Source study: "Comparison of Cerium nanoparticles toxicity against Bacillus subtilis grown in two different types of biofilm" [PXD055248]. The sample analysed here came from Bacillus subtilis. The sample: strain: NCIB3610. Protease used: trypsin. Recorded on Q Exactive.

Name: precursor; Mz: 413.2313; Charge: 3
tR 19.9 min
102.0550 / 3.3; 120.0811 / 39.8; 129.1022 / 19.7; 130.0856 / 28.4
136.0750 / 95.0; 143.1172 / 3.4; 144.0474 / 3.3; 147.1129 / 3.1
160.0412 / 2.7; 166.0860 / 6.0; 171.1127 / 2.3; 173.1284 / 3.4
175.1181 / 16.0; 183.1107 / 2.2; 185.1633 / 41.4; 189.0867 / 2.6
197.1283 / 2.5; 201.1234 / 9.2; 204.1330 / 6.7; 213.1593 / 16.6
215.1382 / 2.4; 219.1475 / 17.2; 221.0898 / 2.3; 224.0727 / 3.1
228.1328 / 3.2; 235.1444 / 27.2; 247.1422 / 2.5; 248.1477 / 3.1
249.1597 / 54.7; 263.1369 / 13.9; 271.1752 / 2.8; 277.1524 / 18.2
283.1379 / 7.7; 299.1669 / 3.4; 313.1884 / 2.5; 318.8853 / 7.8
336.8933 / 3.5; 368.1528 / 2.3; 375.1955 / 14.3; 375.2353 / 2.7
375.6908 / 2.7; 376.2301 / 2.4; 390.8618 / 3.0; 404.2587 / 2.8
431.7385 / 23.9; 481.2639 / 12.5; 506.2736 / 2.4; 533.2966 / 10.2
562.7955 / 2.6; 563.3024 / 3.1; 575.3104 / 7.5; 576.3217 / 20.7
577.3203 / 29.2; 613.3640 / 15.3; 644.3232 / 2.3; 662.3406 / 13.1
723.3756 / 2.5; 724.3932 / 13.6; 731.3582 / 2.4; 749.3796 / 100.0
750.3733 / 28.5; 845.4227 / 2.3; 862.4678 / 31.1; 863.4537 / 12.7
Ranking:
1) LYVISEETKR 0.99
Calculated mass: 1236.6714 Da
Explained intensity: 62%
Bonds covered: 8 of 9
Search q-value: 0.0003
Source protein: L-arabinose isomerase (araA, P94523)
Position in protein: 235-244
Taxon: Bacillus subtilis
Neutral mass: 1236.672 Da
Order not shown by the fragments: T8-K9
Assigned peaks: {"y1": 175.1181, "y3": 404.2587, "y4": 533.2966, "y5": 662.3406, "y6": 749.3796, "y6 2+": 375.1955, "y7": 862.4678, "y7 2+": 431.7385, "y8 2+": 481.2639, "y9 2+": 562.7955, "b2": 277.1524, "b3": 376.2301, "y5-H2O": 644.3232, "y6-H2O": 731.3582, "y7-NH3": 845.4227, "a2": 249.1597, "int IS-CO": 173.1284, "int IS-H2O": 183.1107, "int VI-CO": 185.1633, "int IS": 201.1234, "int VI": 213.1593, "int YV-CO": 235.1444, "int YV": 263.1369, "imm. E": 102.0550, "imm. Y": 136.0750, "y9 2+ isotope": 563.3024}